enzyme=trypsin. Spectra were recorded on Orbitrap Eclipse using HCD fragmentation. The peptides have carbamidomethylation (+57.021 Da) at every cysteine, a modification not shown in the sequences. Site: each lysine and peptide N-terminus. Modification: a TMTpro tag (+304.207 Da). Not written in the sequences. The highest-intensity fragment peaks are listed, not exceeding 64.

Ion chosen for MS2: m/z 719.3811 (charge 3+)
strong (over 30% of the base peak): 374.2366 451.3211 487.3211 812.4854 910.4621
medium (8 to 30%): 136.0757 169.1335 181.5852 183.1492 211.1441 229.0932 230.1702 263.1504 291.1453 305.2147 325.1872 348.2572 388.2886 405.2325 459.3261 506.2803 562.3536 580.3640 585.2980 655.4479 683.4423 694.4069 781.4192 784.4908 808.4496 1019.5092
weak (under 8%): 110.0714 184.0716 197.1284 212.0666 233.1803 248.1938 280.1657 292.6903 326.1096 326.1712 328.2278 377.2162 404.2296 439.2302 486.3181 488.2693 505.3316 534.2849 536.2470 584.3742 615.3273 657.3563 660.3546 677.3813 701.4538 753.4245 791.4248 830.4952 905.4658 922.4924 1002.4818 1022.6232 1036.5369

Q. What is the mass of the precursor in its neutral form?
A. Computed: 2155.121 Da. Method: (m/z − 1.00728) × 3.

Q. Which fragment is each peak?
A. {"y1+ +K": 451.32, "y2+ +E": 580.36, "y3+ +N": 694.41, "y4+ +N": 808.45, "y5+ +N": 922.49, "y6+ +N": 1036.54, "b2+ +S(ph)L": 585.30, "b4+ +PV": 781.42, "b5+ +E": 910.46, "y2-H2O+": 562.35, "y3-NH3+": 677.38, "y4-NH3+": 791.42, "y5-NH3+": 905.47, "y6-NH3+": 1019.51, "y8-NH3++": 615.33, "b2-H3PO4+": 487.32, "b3-H3PO4+": 584.37, "b4-H3PO4+": 683.44, "b5-H3PO4+": 812.49, "b7-H3PO4+": 1022.62, "a4+": 753.42, "internal-PV-CO": 169.13, "internal-LP-CO": 183.15, "internal-PV": 197.13, "internal-LP": 211.14, "internal-NN": 229.09, "internal-PLN": 325.19, "internal-PVE": 326.17, "internal-PLNN": 439.23, "tag ion": 305.21}

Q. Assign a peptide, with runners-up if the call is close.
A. S(ph)LPVEPLNNNNEK
Posterior probability: 99%

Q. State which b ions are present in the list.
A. b2, b4 and b5.

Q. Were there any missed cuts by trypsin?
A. None present.